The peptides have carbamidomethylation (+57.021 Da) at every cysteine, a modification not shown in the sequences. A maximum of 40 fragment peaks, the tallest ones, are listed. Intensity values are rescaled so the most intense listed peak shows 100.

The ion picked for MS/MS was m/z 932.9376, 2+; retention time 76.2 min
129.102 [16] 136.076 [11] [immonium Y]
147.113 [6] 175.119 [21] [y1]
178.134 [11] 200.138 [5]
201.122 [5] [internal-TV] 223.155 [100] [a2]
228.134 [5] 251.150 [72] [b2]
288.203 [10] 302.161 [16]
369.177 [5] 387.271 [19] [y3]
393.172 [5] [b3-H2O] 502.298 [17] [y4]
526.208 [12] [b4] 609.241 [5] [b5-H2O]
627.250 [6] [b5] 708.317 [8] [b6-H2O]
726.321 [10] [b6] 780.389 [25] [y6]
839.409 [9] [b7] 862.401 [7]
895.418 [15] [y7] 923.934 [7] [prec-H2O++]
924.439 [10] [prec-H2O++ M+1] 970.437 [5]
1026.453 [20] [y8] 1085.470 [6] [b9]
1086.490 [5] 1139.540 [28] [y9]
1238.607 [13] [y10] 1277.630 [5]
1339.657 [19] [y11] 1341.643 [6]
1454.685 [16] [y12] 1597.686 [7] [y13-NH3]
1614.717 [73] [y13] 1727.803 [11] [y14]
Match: HICDTVLMDYDDLVR, 90%
Modifications: only the fixed ones
Elemental formula: C79H125N21O27S2
Mass error: +6.0 ppm
Intensity explained: 85%
Backbone bonds with an ion: 12 of 14
Source protein: NADH dehydrogenase [ubiquinone] flavoprotein 1, mitochondrial (100122492, A0A7M6UM57)
Organism: Nasonia vitripennis
Neutral mass: 1863.861 Da
Order not shown by the fragments: Y10-D11, L13-V14

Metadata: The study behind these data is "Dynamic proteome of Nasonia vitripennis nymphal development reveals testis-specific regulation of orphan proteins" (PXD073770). The biological material was derived from Nasonia vitripennis. The protease used was trypsin. Spectra from Q Exactive HF.